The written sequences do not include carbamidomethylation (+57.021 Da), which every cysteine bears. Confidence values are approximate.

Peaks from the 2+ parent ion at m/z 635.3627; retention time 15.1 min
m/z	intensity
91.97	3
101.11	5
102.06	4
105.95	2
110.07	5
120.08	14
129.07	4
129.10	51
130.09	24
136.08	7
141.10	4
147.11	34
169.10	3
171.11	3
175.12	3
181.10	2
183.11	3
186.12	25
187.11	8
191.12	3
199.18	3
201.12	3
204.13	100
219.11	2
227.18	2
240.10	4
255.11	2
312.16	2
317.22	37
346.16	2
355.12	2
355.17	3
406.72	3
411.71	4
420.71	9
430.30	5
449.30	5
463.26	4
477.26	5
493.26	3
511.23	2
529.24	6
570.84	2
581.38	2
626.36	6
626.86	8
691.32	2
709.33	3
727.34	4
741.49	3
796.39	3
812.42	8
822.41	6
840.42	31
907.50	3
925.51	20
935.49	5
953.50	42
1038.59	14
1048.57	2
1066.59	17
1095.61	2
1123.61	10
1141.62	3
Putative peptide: EQDRPTLIIGK 99%
Mods: none
Calculated monoisotopic mass: 1268.7089 Da
Precursor mass error: +1.6 ppm
Intensity explained: 86%
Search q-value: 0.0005
Order not shown by the fragments: Q2-D3, P5-T6
Peak identities:
91.97	3	?
101.11	5	immonium K
102.06	4	a1
105.95	2	?
110.07	5	?
120.08	14	?
129.07	4	?
129.10	51	y1-H2O
130.09	24	y1-NH3
136.08	7	?
141.10	4	?
147.11	34	y1
169.10	3	?
171.11	3	internal-IG
175.12	3	?
181.10	2	?
183.11	3	?
186.12	25	y2-H2O
187.11	8	y2-NH3
191.12	3	?
199.18	3	internal-LI-CO
201.12	3	?
204.13	100	y2
219.11	2	?
227.18	2	internal-LI
240.10	4	b2-H2O
255.11	2	?
312.16	2	?
317.22	37	y3
346.16	2	?
355.12	2	b3-H2O
355.17	3	b6-H2O 2+
406.72	3	?
411.71	4	b7-H2O 2+
420.71	9	b7 2+
430.30	5	y4
449.30	5	y8 2+
463.26	4	?
477.26	5	b8 2+
493.26	3	?
511.23	2	b4-H2O
529.24	6	b4
570.84	2	y10 2+
581.38	2	?
626.36	6	parent-H2O 2+
626.86	8	parent-H2O 2+ isotope
691.32	2	?
709.33	3	b6-H2O
727.34	4	b6
741.49	3	y7
796.39	3	?
812.42	8	a7
822.41	6	b7-H2O
840.42	31	b7
907.50	3	?
925.51	20	a8
935.49	5	b8-H2O
953.50	42	b8
1038.59	14	a9
1048.57	2	b9-H2O
1066.59	17	b9
1095.61	2	a10
1123.61	10	b10
1141.62	3	?

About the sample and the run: The digesting enzyme was trypsin. Run on Q Exactive, fragmented with HCD.